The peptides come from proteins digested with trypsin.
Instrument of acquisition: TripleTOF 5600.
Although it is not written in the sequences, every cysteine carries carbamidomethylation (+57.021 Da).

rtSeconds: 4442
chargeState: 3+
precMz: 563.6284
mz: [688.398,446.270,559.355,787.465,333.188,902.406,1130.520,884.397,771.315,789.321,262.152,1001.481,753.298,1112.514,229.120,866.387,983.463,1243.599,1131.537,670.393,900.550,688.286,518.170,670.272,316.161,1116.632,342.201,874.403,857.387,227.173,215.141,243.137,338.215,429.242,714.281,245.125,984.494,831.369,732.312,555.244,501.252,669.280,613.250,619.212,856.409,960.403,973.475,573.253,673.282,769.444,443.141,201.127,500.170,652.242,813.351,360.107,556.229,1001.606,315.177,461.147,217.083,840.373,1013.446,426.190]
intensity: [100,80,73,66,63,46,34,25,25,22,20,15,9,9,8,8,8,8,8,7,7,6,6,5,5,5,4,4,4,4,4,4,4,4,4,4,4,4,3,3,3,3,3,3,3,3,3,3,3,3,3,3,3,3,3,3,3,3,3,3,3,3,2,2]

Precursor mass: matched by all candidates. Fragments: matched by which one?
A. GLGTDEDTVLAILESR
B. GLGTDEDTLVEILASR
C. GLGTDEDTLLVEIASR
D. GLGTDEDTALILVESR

Candidate B. The b and y ions that match come to 9 for A, 16 for B, 12 for C and 7 for D.

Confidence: very strong
Annotated peaks:
y2	262.152
y3	333.188
y4	446.270
y5	559.355
y6	688.398
y7	787.465
y8	900.550
y9	1001.606
y10	1116.632
b6	573.253
b7	688.286
b8	789.321
b9	902.406
b10	1001.481
b11	1130.520
b12	1243.599
y2-NH3	245.125
y3-H2O	315.177
y3-NH3	316.161
y4-NH3	429.242
y6-H2O	670.393
y7-H2O	769.444
b5-H2O	426.190
b6-H2O	555.244
b7-H2O	670.272
b8-H2O	771.315
b9-H2O	884.397
b10-H2O	983.463
b11-H2O	1112.514
internal TL	215.141
internal TD	217.083
internal VE	229.120
internal LVE	342.201